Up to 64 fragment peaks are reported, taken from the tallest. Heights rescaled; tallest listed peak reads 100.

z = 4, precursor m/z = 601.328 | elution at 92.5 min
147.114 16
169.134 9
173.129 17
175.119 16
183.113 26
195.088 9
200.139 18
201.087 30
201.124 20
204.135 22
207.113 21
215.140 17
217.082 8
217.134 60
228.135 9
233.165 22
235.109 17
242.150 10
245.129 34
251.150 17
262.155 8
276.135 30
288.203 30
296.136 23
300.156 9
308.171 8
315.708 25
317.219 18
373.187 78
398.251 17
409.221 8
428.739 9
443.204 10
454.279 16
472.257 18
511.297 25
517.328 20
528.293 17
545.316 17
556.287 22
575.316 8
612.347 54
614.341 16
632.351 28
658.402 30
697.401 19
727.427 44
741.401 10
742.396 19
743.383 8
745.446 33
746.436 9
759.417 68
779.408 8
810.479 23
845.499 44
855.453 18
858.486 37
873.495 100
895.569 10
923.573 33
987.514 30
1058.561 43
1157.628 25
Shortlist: {"IQRFLSQPFQVAEVFTGHLGK": 0.99}
Intensity explained: 77%
Bonds covered: 17 of 20
Fragment ions: 147.114 (y1), 173.129 (LS-CO internal), 183.113 (LS-H2O internal), 195.088 (GH internal), 200.139 (QV-CO internal), 201.087 (AE internal), 201.124 (LS internal), 204.135 (y2), 217.134 (PF-CO internal), 228.135 (QV internal), 242.150 (b2), 245.129 (PF internal), 251.150 (HL internal), 276.135 (FQ internal), 296.136 (TGH internal), 300.156 (VAE internal), 308.171 (GHL internal), 317.219 (y3), 373.187 (QPF internal), 398.251 (b3), 409.221 (TGHL internal), 428.739 (b7-NH3^2), 443.204 (FTGH internal), 454.279 (y4), 472.257 (PFQV internal), 511.297 (y5), 517.328 (a4), 528.293 (b4-NH3), 545.316 (b4), 612.347 (y6), 614.341 (b10-H2O^2), 658.402 (b5), 727.427 (b6-H2O), 741.401 (y7-H2O), 742.396 (y7-NH3), 745.446 (b6), 759.417 (y7), 845.499 (a7), 858.486 (y8), 873.495 (b7), 987.514 (y9), 1058.561 (y10), 1157.628 (y11)

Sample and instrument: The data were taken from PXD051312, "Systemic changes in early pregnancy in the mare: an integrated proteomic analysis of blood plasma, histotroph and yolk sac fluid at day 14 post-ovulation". The analysed material came from Equus caballus. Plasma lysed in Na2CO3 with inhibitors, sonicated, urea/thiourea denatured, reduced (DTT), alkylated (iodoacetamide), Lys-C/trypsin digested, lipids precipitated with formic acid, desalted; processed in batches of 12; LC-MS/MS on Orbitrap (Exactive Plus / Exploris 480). Proteins were proteolysed with trypsin. The experiment used HCD for fragmentation.